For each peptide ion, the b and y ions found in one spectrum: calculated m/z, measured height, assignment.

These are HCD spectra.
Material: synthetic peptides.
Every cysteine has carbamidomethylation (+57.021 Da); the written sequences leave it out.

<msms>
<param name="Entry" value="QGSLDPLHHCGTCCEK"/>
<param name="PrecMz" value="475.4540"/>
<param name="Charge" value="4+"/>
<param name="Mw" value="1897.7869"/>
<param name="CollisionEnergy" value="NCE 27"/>
<peaks>
<Peak mz="147.1128" intensity="6" ann="y1"/>
<Peak mz="186.0873" intensity="1" ann="b2"/>
<Peak mz="273.1194" intensity="1" ann="b3"/>
<Peak mz="276.1554" intensity="1" ann="y2"/>
<Peak mz="298.6120" intensity="1" ann="y4++"/>
<Peak mz="349.1358" intensity="1" ann="y5++"/>
<Peak mz="386.2034" intensity="2" ann="b4"/>
<Peak mz="436.1860" intensity="6" ann="y3"/>
<Peak mz="457.6619" intensity="6" ann="y7++"/>
<Peak mz="466.8619" intensity="100" ann="y11+++"/>
<Peak mz="501.2303" intensity="6" ann="b5"/>
<Peak mz="505.2042" intensity="38" ann="y12+++"/>
<Peak mz="526.1913" intensity="16" ann="y8++"/>
<Peak mz="542.8989" intensity="8" ann="y13+++"/>
<Peak mz="571.9095" intensity="6" ann="y14+++"/>
<Peak mz="584.9011" intensity="4" ann="b15+++"/>
<Peak mz="590.9167" intensity="7" ann="y15+++"/>
<Peak mz="594.7208" intensity="47" ann="y9++"/>
<Peak mz="596.2167" intensity="13" ann="y4"/>
<Peak mz="651.2628" intensity="13" ann="y10++"/>
<Peak mz="697.2643" intensity="5" ann="y5"/>
<Peak mz="699.7892" intensity="61" ann="y11++"/>
<Peak mz="732.3113" intensity="1" ann="b13++"/>
<Peak mz="754.2858" intensity="7" ann="y6"/>
<Peak mz="757.3027" intensity="27" ann="y12++"/>
<Peak mz="813.8447" intensity="6" ann="y13++"/>
<Peak mz="914.3165" intensity="9" ann="y7"/>
<Peak mz="1051.3754" intensity="7" ann="y8"/>
</peaks>
</msms>

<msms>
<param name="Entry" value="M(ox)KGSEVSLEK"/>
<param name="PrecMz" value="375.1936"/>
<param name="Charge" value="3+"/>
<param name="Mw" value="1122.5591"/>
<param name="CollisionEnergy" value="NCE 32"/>
<peaks>
<Peak mz="147.1128" intensity="41" ann="y1"/>
<Peak mz="167.0832" intensity="2" ann="b3++"/>
<Peak mz="238.6394" intensity="2" ann="y4++"/>
<Peak mz="276.1554" intensity="45" ann="y2"/>
<Peak mz="333.1591" intensity="6" ann="b3"/>
<Peak mz="389.2395" intensity="26" ann="y3"/>
<Peak mz="420.1911" intensity="9" ann="b4"/>
<Peak mz="476.2715" intensity="100" ann="y4"/>
<Peak mz="549.2337" intensity="41" ann="b5"/>
<Peak mz="575.3399" intensity="13" ann="y5"/>
<Peak mz="648.3021" intensity="2" ann="b6"/>
</peaks>
</msms>

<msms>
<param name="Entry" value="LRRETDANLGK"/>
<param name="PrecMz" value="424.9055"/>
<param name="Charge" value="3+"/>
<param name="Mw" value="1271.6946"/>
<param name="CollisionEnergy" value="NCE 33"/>
<peaks>
<Peak mz="147.1128" intensity="12" ann="y1"/>
<Peak mz="159.1128" intensity="1" ann="y3++"/>
<Peak mz="204.1343" intensity="14" ann="y2"/>
<Peak mz="213.6504" intensity="1" ann="b3++"/>
<Peak mz="270.1924" intensity="1" ann="b2"/>
<Peak mz="278.1717" intensity="2" ann="b4++"/>
<Peak mz="317.2183" intensity="3" ann="y3"/>
<Peak mz="328.6956" intensity="1" ann="b5++"/>
<Peak mz="359.6901" intensity="1" ann="y7++"/>
<Peak mz="386.2090" intensity="40" ann="b6++"/>
<Peak mz="421.7276" intensity="13" ann="b7++"/>
<Peak mz="426.2935" intensity="1" ann="b3"/>
<Peak mz="431.2613" intensity="1" ann="y4"/>
<Peak mz="478.7491" intensity="100" ann="b8++"/>
<Peak mz="502.2984" intensity="2" ann="y5"/>
<Peak mz="535.2911" intensity="8" ann="b9++"/>
<Peak mz="563.8018" intensity="20" ann="b10++"/>
<Peak mz="617.3253" intensity="1" ann="y6"/>
<Peak mz="656.3839" intensity="1" ann="b5"/>
<Peak mz="718.3730" intensity="1" ann="y7"/>
<Peak mz="771.4108" intensity="1" ann="b6"/>
<Peak mz="842.4479" intensity="1" ann="b7"/>
<Peak mz="956.4908" intensity="3" ann="b8"/>
</peaks>
</msms>

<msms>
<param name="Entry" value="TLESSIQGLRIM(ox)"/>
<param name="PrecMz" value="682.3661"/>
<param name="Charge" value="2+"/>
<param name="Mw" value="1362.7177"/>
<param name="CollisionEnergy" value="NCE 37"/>
<peaks>
<Peak mz="166.0532" intensity="13" ann="y1"/>
<Peak mz="215.1390" intensity="100" ann="b2"/>
<Peak mz="279.1373" intensity="12" ann="y2"/>
<Peak mz="344.1816" intensity="20" ann="b3"/>
<Peak mz="431.2137" intensity="3" ann="b4"/>
<Peak mz="435.2384" intensity="23" ann="y3"/>
<Peak mz="548.3225" intensity="12" ann="y4"/>
<Peak mz="605.3439" intensity="63" ann="y5"/>
<Peak mz="733.4025" intensity="65" ann="y6"/>
<Peak mz="846.4866" intensity="26" ann="y7"/>
<Peak mz="933.5186" intensity="25" ann="y8"/>
<Peak mz="1020.5507" intensity="39" ann="y9"/>
<Peak mz="1085.5950" intensity="71" ann="b10"/>
<Peak mz="1149.5933" intensity="26" ann="y10"/>
</peaks>
</msms>

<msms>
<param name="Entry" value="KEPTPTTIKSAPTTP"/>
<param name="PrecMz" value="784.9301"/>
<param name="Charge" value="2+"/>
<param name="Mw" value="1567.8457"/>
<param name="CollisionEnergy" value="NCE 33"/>
<peaks>
<Peak mz="116.0706" intensity="100" ann="y1"/>
<Peak mz="217.1183" intensity="74" ann="y2"/>
<Peak mz="258.1448" intensity="48" ann="b2"/>
<Peak mz="318.1660" intensity="5" ann="y3"/>
<Peak mz="355.1976" intensity="10" ann="b3"/>
<Peak mz="415.2187" intensity="53" ann="y4"/>
<Peak mz="456.2453" intensity="60" ann="b4"/>
<Peak mz="486.2558" intensity="7" ann="y5"/>
<Peak mz="553.2980" intensity="4" ann="b5"/>
<Peak mz="557.3112" intensity="29" ann="y11++"/>
<Peak mz="577.8244" intensity="7" ann="b11++"/>
<Peak mz="607.8350" intensity="6" ann="y12++"/>
<Peak mz="626.3508" intensity="5" ann="b12++"/>
<Peak mz="654.3457" intensity="10" ann="b6"/>
<Peak mz="656.3614" intensity="19" ann="y13++"/>
<Peak mz="676.8746" intensity="7" ann="b13++"/>
<Peak mz="701.3828" intensity="26" ann="y7"/>
<Peak mz="727.3985" intensity="28" ann="b14++"/>
<Peak mz="755.3934" intensity="9" ann="b7"/>
<Peak mz="814.4669" intensity="11" ann="y8"/>
<Peak mz="868.4775" intensity="23" ann="b8"/>
<Peak mz="915.5146" intensity="14" ann="y9"/>
<Peak mz="996.5724" intensity="16" ann="b9"/>
<Peak mz="1016.5623" intensity="12" ann="y10"/>
<Peak mz="1083.6045" intensity="6" ann="b10"/>
<Peak mz="1113.6150" intensity="66" ann="y11"/>
<Peak mz="1154.6416" intensity="44" ann="b11"/>
<Peak mz="1214.6627" intensity="8" ann="y12"/>
<Peak mz="1311.7155" intensity="22" ann="y13"/>
<Peak mz="1352.7421" intensity="5" ann="b13"/>
</peaks>
</msms>

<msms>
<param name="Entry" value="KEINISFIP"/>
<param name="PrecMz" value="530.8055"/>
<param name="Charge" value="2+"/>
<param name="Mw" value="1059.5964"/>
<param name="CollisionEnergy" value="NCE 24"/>
<peaks>
<Peak mz="116.0706" intensity="75" ann="y1"/>
<Peak mz="229.1547" intensity="6" ann="y2"/>
<Peak mz="685.3879" intensity="5" ann="b6"/>
<Peak mz="832.4564" intensity="59" ann="b7"/>
<Peak mz="945.5404" intensity="100" ann="b8"/>
</peaks>
</msms>

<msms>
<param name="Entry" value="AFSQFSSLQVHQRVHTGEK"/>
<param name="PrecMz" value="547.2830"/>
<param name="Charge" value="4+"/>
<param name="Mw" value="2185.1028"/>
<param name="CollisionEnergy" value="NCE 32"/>
<peaks>
<Peak mz="147.1128" intensity="71" ann="y1"/>
<Peak mz="219.1128" intensity="51" ann="b2"/>
<Peak mz="333.1768" intensity="24" ann="y3"/>
<Peak mz="434.2245" intensity="32" ann="y4"/>
<Peak mz="535.9534" intensity="27" ann="y14+++"/>
<Peak mz="546.2889" intensity="31" ann="y9++"/>
<Peak mz="571.2834" intensity="16" ann="y5"/>
<Peak mz="584.9691" intensity="17" ann="b15+++"/>
<Peak mz="584.9762" intensity="17" ann="y15+++"/>
<Peak mz="595.8231" intensity="21" ann="y10++"/>
<Peak mz="659.8524" intensity="34" ann="y11++"/>
<Peak mz="670.3519" intensity="17" ann="y6"/>
<Peak mz="716.3944" intensity="32" ann="y12++"/>
<Peak mz="759.9104" intensity="73" ann="y13++"/>
<Peak mz="803.4265" intensity="73" ann="y14++"/>
<Peak mz="876.9501" intensity="100" ann="b15++"/>
<Peak mz="876.9606" intensity="100" ann="y15++"/>
</peaks>
</msms>